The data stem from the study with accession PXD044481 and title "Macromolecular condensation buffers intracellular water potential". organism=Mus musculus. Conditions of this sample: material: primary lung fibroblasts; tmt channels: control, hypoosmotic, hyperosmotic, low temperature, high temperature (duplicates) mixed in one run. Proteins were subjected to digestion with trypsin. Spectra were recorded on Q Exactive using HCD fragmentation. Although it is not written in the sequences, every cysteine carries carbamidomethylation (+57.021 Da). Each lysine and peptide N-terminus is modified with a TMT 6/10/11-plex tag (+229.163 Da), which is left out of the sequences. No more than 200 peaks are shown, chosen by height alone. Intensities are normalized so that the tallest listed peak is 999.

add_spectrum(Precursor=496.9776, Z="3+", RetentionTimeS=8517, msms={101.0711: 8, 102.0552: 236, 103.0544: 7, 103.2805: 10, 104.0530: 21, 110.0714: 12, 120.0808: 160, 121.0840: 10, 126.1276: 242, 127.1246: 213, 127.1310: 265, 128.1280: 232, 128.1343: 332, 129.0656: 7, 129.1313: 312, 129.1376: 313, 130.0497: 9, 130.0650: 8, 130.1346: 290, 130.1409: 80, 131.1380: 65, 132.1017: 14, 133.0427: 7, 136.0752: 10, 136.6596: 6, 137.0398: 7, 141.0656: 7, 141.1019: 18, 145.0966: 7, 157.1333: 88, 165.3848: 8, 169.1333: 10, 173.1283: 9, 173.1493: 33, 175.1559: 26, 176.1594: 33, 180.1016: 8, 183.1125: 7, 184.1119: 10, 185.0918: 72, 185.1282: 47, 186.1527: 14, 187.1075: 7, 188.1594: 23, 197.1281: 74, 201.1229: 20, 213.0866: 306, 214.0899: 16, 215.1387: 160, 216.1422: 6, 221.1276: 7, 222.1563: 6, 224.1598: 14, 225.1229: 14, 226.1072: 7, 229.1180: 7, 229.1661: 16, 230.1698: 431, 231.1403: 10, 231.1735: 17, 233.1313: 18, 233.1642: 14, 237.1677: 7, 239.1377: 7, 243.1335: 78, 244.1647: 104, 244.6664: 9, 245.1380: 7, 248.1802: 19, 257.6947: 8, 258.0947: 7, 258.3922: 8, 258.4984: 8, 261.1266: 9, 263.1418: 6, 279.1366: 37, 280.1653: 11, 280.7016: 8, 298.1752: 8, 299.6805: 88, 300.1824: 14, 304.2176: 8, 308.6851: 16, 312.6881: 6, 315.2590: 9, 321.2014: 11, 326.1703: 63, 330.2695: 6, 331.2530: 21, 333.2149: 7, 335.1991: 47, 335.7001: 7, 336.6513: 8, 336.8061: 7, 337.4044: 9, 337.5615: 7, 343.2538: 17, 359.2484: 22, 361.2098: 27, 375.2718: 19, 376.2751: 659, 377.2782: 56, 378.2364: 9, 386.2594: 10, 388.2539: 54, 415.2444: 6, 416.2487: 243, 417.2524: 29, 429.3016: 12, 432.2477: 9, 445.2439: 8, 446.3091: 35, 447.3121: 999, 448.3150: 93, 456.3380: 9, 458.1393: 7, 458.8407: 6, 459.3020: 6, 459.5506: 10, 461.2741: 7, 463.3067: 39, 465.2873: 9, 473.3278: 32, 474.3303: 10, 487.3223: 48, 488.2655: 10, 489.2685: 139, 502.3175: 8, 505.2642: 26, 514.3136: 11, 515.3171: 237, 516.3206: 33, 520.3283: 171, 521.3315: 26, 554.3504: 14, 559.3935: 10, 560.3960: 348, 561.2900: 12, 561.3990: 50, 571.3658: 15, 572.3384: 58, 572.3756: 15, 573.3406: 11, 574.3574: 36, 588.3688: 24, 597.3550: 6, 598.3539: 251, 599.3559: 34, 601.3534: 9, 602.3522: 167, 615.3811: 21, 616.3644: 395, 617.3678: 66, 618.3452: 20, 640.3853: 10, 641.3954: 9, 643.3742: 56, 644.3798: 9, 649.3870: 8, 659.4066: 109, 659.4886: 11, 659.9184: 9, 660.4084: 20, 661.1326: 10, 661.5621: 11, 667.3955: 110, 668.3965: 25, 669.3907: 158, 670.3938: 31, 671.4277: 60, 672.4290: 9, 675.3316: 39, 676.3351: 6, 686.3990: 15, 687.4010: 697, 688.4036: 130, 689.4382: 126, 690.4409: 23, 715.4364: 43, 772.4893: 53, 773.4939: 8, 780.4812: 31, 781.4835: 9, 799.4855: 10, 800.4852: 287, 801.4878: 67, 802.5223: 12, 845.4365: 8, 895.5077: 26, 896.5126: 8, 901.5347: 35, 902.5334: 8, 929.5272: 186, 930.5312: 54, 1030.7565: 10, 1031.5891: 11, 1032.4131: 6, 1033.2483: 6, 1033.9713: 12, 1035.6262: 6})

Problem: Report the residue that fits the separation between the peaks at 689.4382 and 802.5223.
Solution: Gap: 113.0841 | Match: leucine or isoleucine (L/I) | Residue mass: 113.0841

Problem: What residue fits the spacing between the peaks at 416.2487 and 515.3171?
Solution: The interval measures 99.0684 and matches valine (V), residue mass 99.0684.

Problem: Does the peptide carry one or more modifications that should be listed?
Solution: Negative.

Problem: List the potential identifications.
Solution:
* WVTALELAK: very high, 99%

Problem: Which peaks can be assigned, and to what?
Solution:
102.0552  Imm-E
126.1276  reporter ion
127.1246  reporter ion
127.1310  reporter ion
128.1280  reporter ion
128.1343  reporter ion
129.1313  reporter ion
129.1376  reporter ion
130.1346  reporter ion
130.1409  reporter ion
131.1380  reporter ion
157.1333  internal AL-CO
173.1283  internal VT-CO
183.1125  internal VT-H2O
185.1282  internal AL
201.1229  internal VT
215.1387  internal LE-CO
216.1422  internal LE-CO M+1
224.1598  y2++
225.1229  internal LE-H2O
230.1698  tag ion
231.1735  tag ion M+1
243.1335  internal LE
280.7016  y3++
359.2484  y1-NH3
376.2751  y1
377.2782  y1 M+1
388.2539  a1
416.2487  b1
417.2524  b1 M+1
429.3016  y2-H2O
447.3121  y2
448.3150  y2 M+1
487.3223  a2
515.3171  b2
516.3206  b2 M+1
560.3960  y3
561.3990  y3 M+1
588.3688  a3
598.3539  b3-H2O
599.3559  b3-H2O M+1
616.3644  b3
617.3678  b3 M+1
659.4066  a4
660.4084  a4 M+1
669.3907  b4-H2O
670.3938  b4-H2O M+1
671.4277  y4-H2O
672.4290  y4-H2O M+1
687.4010  b4
688.4036  b4 M+1
689.4382  y4
690.4409  y4 M+1
772.4893  a5
773.4939  a5 M+1
800.4852  b5
801.4878  b5 M+1
802.5223  y5
901.5347  a6
902.5334  a6 M+1
929.5272  b6
930.5312  b6 M+1

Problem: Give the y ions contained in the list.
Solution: y1, y2, y3, y4 and y5.